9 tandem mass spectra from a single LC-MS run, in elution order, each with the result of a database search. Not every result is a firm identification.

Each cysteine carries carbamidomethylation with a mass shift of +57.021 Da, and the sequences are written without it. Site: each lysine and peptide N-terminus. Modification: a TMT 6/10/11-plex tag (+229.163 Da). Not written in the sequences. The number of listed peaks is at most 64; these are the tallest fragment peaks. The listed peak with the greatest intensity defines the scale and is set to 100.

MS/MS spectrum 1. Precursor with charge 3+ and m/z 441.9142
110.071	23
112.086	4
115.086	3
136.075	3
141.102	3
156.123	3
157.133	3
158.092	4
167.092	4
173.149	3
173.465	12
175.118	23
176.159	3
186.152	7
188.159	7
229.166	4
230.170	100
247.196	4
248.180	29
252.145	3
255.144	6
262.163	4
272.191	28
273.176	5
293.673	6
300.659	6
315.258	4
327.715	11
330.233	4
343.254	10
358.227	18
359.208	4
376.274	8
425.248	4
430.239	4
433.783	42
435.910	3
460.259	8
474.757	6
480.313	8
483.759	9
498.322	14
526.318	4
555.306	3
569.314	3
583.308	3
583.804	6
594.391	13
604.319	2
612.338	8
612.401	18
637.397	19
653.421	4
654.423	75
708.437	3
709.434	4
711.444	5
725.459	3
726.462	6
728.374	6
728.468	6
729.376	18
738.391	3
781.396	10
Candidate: QPAPDRAPSR
Posterior probability: 90%
Error: -3.8 ppm; Matched intensity: 32%; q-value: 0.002
Identified fragments: 112.086: imm. R-NH3, 158.092: y1-NH3, 175.118: y1, 230.170: tag ion, 293.673: y5²⁺, 330.233: a1, 358.227: b1, 430.239: y4, 435.910: precursor-H2O³⁺, 474.757: b7-NH3²⁺, 483.759: y9²⁺, 498.322: a3, 526.318: b3, 569.314: y5-NH3, 738.391: b5, 781.396: y7-NH3

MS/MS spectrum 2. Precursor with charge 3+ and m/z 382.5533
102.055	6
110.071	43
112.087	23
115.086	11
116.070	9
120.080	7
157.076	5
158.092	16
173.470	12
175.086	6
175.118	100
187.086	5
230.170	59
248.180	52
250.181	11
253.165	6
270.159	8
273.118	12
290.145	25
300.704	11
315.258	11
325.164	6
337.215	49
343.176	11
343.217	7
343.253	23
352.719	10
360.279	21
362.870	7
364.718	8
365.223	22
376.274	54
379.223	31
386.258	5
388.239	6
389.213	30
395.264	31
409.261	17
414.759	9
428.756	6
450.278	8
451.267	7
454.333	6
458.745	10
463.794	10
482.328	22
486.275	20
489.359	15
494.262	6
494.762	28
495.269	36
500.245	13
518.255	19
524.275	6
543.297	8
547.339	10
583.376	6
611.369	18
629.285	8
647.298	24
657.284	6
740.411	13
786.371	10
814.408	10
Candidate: LREVEDR
Posterior probability: 55%
Next best: LREEVDR [20%]; another sequence or form [25%]
Two adjacent residues could be the other way round.
Identified fragments for the first candidate: 102.055: imm. E, 112.087: imm. R-NH3, 158.092: y1-NH3, 175.118: y1, 230.170: tag ion, 250.181: b2²⁺, 273.118: y2-NH3, 290.145: y2, 315.258: a1, 343.253: b1, 428.756: b5²⁺, 482.328: b2-NH3, 486.275: b6²⁺, 500.245: y4-H2O, 518.255: y4, 611.369: b3-NH3, 629.285: y5-H2O, 647.298: y5, 786.371: y6-NH3

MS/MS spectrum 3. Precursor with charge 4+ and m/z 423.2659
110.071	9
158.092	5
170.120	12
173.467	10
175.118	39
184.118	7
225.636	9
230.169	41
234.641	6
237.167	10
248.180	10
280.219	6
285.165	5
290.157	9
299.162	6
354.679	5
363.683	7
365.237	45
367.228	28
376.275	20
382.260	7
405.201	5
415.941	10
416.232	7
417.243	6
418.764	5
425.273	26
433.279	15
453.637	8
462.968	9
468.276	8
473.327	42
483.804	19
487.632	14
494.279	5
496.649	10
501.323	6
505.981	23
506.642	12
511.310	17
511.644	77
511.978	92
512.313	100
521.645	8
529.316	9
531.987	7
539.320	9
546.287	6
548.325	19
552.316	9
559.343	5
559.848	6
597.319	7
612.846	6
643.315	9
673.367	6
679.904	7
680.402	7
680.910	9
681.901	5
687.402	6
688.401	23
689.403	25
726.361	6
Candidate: KAKEELER
Posterior probability: 60%
Next best: another sequence or form [40%]
Identified fragments: 158.092: y1-NH3, 175.118: y1, 230.169: tag ion, 382.260: b4³⁺, 417.243: y3, 418.764: precursor-H2O⁴⁺, 425.273: b5³⁺, 462.968: b6³⁺, 505.981: b7³⁺, 546.287: y4, 552.316: y7²⁺

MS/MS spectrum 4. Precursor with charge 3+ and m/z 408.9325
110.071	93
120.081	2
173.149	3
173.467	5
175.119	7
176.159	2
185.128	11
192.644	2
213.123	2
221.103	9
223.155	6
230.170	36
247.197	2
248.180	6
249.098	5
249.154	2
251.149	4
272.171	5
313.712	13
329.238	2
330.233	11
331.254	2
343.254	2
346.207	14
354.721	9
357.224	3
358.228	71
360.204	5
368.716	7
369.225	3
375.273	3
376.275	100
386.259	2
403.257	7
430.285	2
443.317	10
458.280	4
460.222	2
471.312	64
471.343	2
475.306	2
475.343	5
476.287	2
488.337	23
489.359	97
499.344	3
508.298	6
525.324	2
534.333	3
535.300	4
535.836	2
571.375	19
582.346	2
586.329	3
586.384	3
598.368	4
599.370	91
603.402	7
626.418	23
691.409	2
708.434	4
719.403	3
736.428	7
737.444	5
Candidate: QHAAVLK
Posterior probability: 30%
Next best: another sequence or form [70%]
Identified fragments: 110.071: imm. H, 230.170: tag ion, 330.233: y4²⁺, 358.228: b1, 360.204: b5-NH3²⁺, 368.716: b5²⁺, 376.275: y1, 403.257: precursor-NH3³⁺, 489.359: y2, 708.434: a5, 719.403: b5-NH3, 736.428: b5

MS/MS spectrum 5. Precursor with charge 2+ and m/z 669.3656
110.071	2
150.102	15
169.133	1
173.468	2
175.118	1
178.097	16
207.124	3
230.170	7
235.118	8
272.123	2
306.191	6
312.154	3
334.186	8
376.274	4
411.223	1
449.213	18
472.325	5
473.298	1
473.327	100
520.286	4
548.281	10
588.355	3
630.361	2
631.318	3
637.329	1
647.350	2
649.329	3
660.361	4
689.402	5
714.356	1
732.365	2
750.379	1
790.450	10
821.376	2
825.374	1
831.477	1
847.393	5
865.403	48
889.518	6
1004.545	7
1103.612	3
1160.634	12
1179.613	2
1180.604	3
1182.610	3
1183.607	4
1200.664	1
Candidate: no peptide assigned

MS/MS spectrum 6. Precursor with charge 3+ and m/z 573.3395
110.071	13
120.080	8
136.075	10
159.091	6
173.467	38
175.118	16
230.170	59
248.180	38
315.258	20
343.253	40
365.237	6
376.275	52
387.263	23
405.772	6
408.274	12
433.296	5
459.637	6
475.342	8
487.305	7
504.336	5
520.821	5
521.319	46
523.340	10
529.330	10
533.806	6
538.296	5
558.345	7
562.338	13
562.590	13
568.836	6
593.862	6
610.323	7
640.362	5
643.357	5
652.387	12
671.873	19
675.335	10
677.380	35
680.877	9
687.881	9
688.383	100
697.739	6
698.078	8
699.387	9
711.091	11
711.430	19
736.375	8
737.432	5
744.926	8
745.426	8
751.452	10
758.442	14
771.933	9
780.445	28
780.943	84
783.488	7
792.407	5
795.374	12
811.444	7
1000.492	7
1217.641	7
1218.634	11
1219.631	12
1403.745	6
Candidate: IPKEDWDK
Posterior probability: 55%
Next best: another sequence or form [45%]
Identified fragments: 159.091: imm. W, 230.170: tag ion, 315.258: a1, 343.253: b1, 376.275: y1, 521.319: b5²⁺, 671.873: b7²⁺, 677.380: y3, 688.383: y7²⁺, 699.387: internal PKED, 792.407: y4, 1000.492: internal PKEDWD

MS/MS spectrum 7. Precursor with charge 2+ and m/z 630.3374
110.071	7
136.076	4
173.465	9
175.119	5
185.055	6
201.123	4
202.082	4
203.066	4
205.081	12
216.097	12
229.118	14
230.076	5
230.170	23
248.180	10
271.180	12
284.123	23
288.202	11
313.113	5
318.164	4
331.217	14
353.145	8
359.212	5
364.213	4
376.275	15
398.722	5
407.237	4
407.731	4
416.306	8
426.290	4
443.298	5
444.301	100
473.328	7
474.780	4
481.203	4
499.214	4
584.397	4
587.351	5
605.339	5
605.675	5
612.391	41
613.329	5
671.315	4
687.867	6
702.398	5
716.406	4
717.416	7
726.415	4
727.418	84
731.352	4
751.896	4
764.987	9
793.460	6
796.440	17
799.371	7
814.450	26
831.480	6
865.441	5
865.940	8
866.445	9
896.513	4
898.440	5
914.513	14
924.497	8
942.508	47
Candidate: TIPADSQLDA
Posterior probability: 98%
Error: -0.4 ppm; Matched intensity: 65%; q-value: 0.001
Identified fragments: 185.055: internal DS-H2O, 201.123: internal LD-CO, 203.066: internal DS, 205.081: y2, 216.097: internal SQ, 229.118: internal LD, 230.170: tag ion, 284.123: internal PAD, 318.164: y3, 331.217: b1, 416.306: a2, 426.290: b2-H2O, 444.301: b2, 499.214: internal PADSQ, 584.397: a4, 612.391: b4, 727.418: b5, 796.440: b6-H2O, 814.450: b6, 914.513: a7, 924.497: b7-H2O, 942.508: b7

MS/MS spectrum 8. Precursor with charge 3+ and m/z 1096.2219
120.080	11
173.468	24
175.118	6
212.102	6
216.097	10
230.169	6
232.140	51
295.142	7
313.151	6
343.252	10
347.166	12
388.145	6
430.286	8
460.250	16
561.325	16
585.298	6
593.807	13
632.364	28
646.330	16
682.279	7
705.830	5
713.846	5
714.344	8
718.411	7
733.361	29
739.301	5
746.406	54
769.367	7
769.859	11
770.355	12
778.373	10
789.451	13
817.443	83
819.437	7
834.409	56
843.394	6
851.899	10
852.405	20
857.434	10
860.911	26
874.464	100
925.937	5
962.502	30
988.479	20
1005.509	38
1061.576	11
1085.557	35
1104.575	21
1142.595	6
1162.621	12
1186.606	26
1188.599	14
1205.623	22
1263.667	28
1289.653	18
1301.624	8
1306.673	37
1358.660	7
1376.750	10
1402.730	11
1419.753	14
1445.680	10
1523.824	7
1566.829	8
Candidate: no reliable match

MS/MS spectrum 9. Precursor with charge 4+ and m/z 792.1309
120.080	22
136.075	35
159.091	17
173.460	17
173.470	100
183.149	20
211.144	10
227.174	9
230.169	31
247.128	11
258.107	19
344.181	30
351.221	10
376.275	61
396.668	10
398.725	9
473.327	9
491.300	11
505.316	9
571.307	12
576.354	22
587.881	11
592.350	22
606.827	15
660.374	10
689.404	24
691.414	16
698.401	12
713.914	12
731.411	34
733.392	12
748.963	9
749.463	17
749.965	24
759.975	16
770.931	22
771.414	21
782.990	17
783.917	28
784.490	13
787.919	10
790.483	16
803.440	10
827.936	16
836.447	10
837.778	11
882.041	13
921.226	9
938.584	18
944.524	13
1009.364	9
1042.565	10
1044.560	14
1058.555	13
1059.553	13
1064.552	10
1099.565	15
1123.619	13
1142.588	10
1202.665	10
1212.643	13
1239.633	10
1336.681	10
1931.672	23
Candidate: unidentified

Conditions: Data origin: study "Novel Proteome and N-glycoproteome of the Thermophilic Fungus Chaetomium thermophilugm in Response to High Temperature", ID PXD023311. Species of origin: Thermochaetoides thermophila. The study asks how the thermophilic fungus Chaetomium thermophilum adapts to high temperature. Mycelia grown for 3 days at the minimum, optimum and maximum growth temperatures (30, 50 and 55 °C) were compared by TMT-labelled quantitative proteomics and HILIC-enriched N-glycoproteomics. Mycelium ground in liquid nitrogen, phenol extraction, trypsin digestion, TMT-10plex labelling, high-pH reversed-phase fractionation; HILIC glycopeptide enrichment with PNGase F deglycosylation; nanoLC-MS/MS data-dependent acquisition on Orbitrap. Conditions of this sample: strain: CGMCC 3.17990; material: mycelium; medium: CCM medium; time: 3 days growth; temperature: 30, 50 and 55 °C mixed in one TMT set; fraction: 1. Digestion was done with trypsin. Spectra were recorded on Q Exactive Plus using HCD fragmentation.